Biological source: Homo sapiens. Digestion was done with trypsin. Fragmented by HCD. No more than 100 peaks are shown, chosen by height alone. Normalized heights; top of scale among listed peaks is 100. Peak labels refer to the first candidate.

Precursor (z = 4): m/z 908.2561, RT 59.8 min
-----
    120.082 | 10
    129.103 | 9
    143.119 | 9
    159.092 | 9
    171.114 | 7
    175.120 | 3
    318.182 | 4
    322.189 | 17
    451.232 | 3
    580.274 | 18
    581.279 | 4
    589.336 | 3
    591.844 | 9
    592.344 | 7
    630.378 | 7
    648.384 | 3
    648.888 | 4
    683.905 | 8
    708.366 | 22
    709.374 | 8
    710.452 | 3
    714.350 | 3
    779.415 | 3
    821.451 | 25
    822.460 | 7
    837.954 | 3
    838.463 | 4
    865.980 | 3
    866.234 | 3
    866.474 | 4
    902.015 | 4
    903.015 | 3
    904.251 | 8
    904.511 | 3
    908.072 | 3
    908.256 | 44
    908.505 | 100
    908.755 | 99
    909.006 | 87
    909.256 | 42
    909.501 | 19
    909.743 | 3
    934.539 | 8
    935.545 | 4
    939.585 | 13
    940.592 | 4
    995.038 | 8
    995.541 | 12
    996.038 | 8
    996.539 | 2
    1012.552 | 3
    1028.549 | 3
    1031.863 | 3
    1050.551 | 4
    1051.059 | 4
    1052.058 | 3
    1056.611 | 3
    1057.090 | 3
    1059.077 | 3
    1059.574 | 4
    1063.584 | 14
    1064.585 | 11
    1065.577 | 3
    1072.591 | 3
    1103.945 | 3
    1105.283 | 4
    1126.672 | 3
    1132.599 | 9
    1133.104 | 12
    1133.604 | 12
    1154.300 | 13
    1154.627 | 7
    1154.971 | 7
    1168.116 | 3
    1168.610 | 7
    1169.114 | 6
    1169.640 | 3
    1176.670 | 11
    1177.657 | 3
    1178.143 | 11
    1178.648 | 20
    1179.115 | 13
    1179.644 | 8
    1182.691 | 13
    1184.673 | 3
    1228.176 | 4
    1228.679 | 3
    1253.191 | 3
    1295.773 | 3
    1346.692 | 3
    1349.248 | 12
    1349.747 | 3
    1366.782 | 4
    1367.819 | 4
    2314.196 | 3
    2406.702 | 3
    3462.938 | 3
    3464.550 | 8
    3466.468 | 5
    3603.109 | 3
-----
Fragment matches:
ion	m/z
y1+	175.120
y2+	322.189
y3+	451.232
y4+	580.274
y5+	708.366
y6+	821.451
y7+	934.539
y8+	1063.584
y9+	1176.670
y14++	837.954
y15++	902.015
y17++	995.038
y18++	1059.077
y19++	1132.599
y20++	1168.116
y22++	1253.191
b2+	171.114
b3+	318.182
b6+	630.378
b9+	939.585
b11+	1182.691
b11++	591.844
b12+	1295.773
b12++	648.384
b13+	1366.782
b13++	683.905
b20++	1056.611
b22++	1178.143
y18-NH3++	1050.551
b22-NH3++	1169.640
a2+	143.119
prec++++	908.256
immonium F	120.082
immonium W	159.092
y4+ isotope	581.279
b11++ isotope	592.344
b12++ isotope	648.888
y5+ isotope	709.374
y6+ isotope	822.460
y14++ isotope	838.463
prec++++ isotope	908.505
prec++++ 2nd isotope	908.755
prec++++ 3rd isotope	909.006
y7+ isotope	935.545
b9+ isotope	940.592
y17++ isotope	995.541
y17++ 2nd isotope	996.038
y17++ 3rd isotope	996.539
y18-NH3++ isotope	1051.059
y18++ isotope	1059.574
y8+ isotope	1064.585
y19++ isotope	1133.104
y19++ 2nd isotope	1133.604
y20++ isotope	1168.610
y20++ 2nd isotope	1169.114
b22++ isotope	1178.648
Candidate sequences:
1) AVFVGRPIVWGLAFQGEKGVQDVLEILKEEFR, 99%
Molecular formula: C170H265N43O45; Calculated monoisotopic mass: 3628.9770 Da; Taxon: Homo sapiens; Observed mass: 3628.995 Da; Order taken from the database: A1-V2, V4-R6, P7-V9, G16-E17, G19-V20, Q21-D22